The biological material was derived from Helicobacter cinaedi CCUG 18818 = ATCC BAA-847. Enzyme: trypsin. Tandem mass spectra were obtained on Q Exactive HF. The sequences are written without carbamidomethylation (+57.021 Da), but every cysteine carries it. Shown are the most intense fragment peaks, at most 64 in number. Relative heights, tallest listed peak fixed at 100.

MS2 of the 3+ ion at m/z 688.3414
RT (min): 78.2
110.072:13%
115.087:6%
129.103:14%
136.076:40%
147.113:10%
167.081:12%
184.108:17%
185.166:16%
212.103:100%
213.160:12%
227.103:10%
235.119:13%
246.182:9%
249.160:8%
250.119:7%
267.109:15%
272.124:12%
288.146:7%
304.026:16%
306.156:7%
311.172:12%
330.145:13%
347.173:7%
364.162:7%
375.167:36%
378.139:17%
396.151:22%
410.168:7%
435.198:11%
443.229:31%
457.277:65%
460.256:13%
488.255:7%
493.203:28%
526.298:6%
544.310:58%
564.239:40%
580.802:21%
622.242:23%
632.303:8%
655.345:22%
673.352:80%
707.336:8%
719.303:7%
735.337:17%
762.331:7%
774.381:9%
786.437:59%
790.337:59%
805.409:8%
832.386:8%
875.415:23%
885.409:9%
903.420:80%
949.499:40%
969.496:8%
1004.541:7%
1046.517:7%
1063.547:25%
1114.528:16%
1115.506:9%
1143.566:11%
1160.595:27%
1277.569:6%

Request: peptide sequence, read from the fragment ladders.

The precursor, m/z 688.3414 with charge state 3+, has neutral mass 2062.002 Da.

y series | from C-terminus | start H2O + H+ (19.018):
y1 147.113: +128.095 = K
y2 246.182: +99.069 = V
y4 457.277: +211.095 = perhaps N + P (order unknown)
y5 544.310: +87.033 = S
y6 673.352: +129.042 = E
y7 786.437: +113.085 = L/I
y8 949.499: +163.062 = Y
y9 1063.547: +114.048 = N
y10 1160.595: +97.048 = P
From the end of the y ladder to the whole peptide (MH+): 902.41 = an unread stretch

For the b series, read from the N-terminus and start from a proton (1.007):
b 306.156: +305.149 = an unread stretch
b 435.198: +129.042 = E
b 564.239: +129.041 = E
b 790.337: +226.098 = perhaps E + P (order unknown)
b 903.420: +113.083 = L/I
b 1277.569: +374.149 = an unread stretch

Together the steps give <gap 305.149>EE<gap 226.098>LPNYLES<gap 211.095>VK, with each open stretch written as its mass. Each L may be isoleucine.

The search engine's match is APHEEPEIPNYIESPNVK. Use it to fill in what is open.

305.149: APH, 305.149 by calculation
226.098: PE, 226.095 by calculation
211.095: PN, 211.096 by calculation
Total: 2062.001 Da calculated, 2062.002 Da from the precursor.

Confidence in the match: secure, 99%
Ions assigned: 147.113 y1 | 246.182 y2 | 457.277 y4 | 544.310 y5 | 673.352 y6 | 786.437 y7 | 949.499 y8 | 1063.547 y9 | 1160.595 y10 | 580.802 y10^2+ | 306.156 b3 | 435.198 b4 | 564.239 b5 | 790.337 b7 | 903.420 b8 | 1277.569 b11 | 129.103 y1-H2O | 526.298 y5-H2O | 655.345 y6-H2O | 1046.517 y9-NH3 | 1143.566 y10-NH3 | 288.146 b3-H2O | 885.409 b8-H2O | 184.108 PN-CO internal | 212.103 PN internal | 227.103 EP internal | 235.119 PH internal | 267.109 HE internal | 311.172 PNV internal | 364.162 PHE internal | 375.167 PNY internal | 378.139 HEE-H2O internal | 396.151 HEE internal | 493.203 PHEE internal | 719.303 PHEEPE internal | 110.072 H immonium | 136.076 Y immonium